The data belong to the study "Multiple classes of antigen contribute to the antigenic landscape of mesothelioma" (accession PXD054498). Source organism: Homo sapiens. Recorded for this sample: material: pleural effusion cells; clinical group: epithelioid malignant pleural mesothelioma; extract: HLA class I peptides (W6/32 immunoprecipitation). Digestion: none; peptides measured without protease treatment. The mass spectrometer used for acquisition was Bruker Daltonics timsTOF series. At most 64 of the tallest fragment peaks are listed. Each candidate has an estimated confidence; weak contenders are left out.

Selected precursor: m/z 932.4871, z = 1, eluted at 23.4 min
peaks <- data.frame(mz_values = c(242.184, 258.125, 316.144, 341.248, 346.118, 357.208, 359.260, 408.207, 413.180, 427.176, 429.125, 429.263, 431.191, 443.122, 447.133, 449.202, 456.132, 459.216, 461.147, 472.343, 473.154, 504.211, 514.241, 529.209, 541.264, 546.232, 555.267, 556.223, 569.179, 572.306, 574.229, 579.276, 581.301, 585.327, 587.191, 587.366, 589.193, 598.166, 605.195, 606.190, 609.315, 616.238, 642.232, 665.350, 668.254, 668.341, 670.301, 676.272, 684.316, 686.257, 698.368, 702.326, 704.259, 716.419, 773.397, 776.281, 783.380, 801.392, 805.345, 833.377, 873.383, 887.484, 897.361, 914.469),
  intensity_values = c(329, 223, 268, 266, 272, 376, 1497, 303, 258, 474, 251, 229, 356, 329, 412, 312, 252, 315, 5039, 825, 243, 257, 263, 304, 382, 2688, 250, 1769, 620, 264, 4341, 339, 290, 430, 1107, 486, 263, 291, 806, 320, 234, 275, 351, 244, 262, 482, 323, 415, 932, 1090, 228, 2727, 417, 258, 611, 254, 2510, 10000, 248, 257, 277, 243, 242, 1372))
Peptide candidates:
1. SEEDLKVL, probability 99%
Monoisotopic mass: 931.4862 Da
Precursor error: -6.9 ppm
Intensity explained: 69%
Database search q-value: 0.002
Protein's organism: Homo sapiens
Residues the ladder does not order: S1-E2
Assignments: [(242.184, "internal LK"), (341.248, "y3-H2O"), (346.118, "b3"), (357.208, "internal DLK"), (359.260, "y3"), (461.147, "b4"), (472.343, "y4"), (546.232, "a5"), (556.223, "b5-H2O"), (574.229, "b5"), (587.366, "y5"), (684.316, "b6-H2O"), (702.326, "b6"), (716.419, "y6"), (773.397, "a7"), (783.380, "b7-H2O"), (801.392, "b7"), (914.469, "precursor-H2O")]